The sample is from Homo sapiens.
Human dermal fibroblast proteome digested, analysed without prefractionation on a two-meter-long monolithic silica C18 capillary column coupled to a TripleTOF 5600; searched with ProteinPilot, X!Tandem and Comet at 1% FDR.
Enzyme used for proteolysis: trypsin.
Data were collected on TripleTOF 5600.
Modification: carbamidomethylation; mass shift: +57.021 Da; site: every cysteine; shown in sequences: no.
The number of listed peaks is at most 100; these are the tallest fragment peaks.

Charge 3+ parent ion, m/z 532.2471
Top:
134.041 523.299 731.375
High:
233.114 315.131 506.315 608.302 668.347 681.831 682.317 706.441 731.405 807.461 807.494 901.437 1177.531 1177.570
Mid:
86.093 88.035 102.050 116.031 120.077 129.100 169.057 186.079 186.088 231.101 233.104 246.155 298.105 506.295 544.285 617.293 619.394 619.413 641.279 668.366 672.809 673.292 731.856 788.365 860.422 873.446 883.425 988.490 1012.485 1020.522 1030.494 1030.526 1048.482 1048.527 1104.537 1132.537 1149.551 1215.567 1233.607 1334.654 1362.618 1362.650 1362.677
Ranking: {"GQEFLRPCGSTEVD": "90%"}
Modified residues: only the fixed ones | Elemental formula: C66H103N19O25S | Share of listed intensity explained: 16% | Cleavages seen: 5 of 13 | Protein: Prolyl 4-hydroxylase subunit alpha-2 (P4HA2, O15460) | Residues: 522-535 | Species: Homo sapiens | Precursor neutral mass: 1593.719 Da
Matched peaks: y2 at 233.114 | b3 at 315.131 | b12-18^2 at 672.809 | b12 at 1362.618 | a10 at 1104.537 | b2 at 186.088 | b12-17^2 at 673.292 | b11-18 at 1215.567 | b10 at 1132.537 | b11^2 at 617.293 | b3-17 at 298.105